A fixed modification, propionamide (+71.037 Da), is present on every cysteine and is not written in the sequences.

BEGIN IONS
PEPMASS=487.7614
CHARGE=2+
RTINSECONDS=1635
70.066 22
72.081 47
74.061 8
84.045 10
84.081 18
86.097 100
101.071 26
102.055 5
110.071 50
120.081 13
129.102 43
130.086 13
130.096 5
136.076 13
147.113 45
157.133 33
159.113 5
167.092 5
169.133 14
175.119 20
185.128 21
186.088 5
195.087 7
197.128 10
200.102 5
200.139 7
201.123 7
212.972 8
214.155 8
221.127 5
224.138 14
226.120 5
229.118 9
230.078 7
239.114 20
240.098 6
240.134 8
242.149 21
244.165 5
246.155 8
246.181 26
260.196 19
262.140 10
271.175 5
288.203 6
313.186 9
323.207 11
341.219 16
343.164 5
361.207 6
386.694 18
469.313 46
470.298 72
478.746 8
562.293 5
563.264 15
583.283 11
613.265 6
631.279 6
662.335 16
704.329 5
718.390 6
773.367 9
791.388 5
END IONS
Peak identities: [(86.097, "imm. L/I"), (72.081, "imm. V"), (147.113, "y1"), (129.102, "y1-H2O"), (157.133, "a2"), (101.071, "imm. Q"), (185.128, "b2"), (84.081, "imm. K-NH3"), (386.694, "y7-H2O²⁺"), (662.335, "y6"), (563.264, "y5"), (130.086, "y1-NH3"), (84.045, "imm. Q-NH3"), (262.140, "y2"), (773.367, "y7-NH3"), (313.186, "b3"), (361.207, "y3")]
Call: LAQVSDVDK
Conf.: 99%
Formula: C41H71N11O16 | Explained intensity: 43% | Bond coverage: 6 of 8 | Source protein: 10-formyltetrahydrofolate dehydrogenase (ALDH1L1, E1BMG9) | Protein positions: 455-463 | Protein's organism: Bos taurus | Residues whose order the peaks leave open: L1-A2, S5-D6

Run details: Species: Bos taurus. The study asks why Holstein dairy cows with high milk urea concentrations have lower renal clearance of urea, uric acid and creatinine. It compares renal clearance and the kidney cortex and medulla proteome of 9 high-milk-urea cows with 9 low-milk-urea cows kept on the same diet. The sample: strain: German Holstein; material: kidney cortex and medulla; medium: total mixed ration, 15% crude protein. The peptides come from proteins digested with trypsin. The instrument in this experiment was Q Exactive HF.